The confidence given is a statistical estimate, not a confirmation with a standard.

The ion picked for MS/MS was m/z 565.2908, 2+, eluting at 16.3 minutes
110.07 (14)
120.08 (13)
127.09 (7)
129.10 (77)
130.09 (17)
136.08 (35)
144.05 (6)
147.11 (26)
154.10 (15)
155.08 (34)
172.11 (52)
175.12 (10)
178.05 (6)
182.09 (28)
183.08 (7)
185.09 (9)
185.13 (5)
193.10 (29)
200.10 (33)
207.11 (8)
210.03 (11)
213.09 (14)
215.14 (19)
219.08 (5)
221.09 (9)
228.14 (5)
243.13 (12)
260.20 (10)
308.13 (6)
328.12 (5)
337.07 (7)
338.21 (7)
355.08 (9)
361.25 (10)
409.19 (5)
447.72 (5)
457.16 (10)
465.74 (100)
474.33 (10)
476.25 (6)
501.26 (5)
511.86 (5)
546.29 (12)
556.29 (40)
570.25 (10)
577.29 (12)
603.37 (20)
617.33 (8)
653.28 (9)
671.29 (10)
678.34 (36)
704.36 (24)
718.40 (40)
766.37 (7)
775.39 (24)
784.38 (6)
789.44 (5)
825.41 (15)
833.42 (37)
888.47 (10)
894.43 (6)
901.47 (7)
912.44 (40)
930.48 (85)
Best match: QAPDN[Deamidated]EITIK
Posterior probability: 0.99
Mods: deamidation on N5
Theoretical neutral mass: 1128.5663 Da
Precursor mass error: +0.7 ppm
Explained intensity: 58%
Cleavages seen: 9 of 9
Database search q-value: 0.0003
Source protein: Cell growth-regulating nucleolar protein (LYAR, Q9NX58)
Protein positions: 321-330
Organism: Homo sapiens
Order not fixed by the main ion series: none
Identified fragments:
147.11: y1 +K
260.20: y2 +I
361.25: y3 +T
474.33: y4 +I
603.37: y5 +E
718.40: y6 +N[Deamidated]
833.42: y7 +D
930.48: y8 +P
465.74: y8^2+
501.26: y9^2+ +A
200.10: b2 +QA
129.10: y1-18
130.09: y1-17
182.09: b2-18
183.08: b2-17
172.11: a2
556.29: precursor-18^2+
185.09: internal-PD-28
213.09: internal-PD
215.14: internal-IT
243.13: internal-EI
328.12: internal-PDN[Deamidated]
457.16: internal-PDN[Deamidated]E
671.29: internal-PDN[Deamidated]EIT

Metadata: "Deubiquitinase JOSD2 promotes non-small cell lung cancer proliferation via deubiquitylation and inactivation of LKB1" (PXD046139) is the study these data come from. Biological source: Homo sapiens. Conditions of this sample: material: cell lysate affinity pull-down. The proteins had been digested by trypsin. The measurements used Q Exactive Plus as the mass spectrometer and HCD for fragmentation.